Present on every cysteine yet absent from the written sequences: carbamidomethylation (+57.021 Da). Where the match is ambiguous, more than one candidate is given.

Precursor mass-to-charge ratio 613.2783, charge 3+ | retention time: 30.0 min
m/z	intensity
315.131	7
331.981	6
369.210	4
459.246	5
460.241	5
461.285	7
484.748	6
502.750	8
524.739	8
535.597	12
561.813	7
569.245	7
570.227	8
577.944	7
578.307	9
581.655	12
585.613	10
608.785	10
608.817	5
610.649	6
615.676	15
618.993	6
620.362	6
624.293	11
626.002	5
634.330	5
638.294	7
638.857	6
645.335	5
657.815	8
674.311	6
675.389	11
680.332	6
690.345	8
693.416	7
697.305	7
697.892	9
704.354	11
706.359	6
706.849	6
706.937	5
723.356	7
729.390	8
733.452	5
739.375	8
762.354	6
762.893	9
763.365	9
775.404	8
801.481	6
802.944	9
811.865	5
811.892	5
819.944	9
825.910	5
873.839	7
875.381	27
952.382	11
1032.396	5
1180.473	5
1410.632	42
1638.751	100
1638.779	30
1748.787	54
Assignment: AQDLYDECRIDHFR
P(correct): 0.90
Modifications: only the fixed ones; Calculated mass: 1836.8213 Da; Precursor error: -4.5 ppm; Share of listed intensity explained: 38%; Residues whose order the peaks leave open: A1-Q2, D6-D11, H12-R14
Annotated peaks: 459.25 is y3 +HFR | 624.29 is y9++ | 1410.63 is y10 +Y | 762.35 is y11++ +L | 1638.75 is y12 +D | 315.13 is b3 +AQD | 697.31 is y10-NH3++ | 1748.79 is y13-H2O | 875.38 is y13-NH3++

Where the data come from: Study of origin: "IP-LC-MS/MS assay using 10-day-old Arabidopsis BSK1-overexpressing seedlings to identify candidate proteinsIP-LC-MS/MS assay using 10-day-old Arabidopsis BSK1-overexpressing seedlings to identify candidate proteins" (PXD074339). The specimen is from Arabidopsis thaliana. Conditions of this sample: material: seedlings; time: 10 days; extract: anti-GFP immunoprecipitation. For digestion, trypsin was used. Note that the data were acquired on timsTOF Pro with CID fragmentation.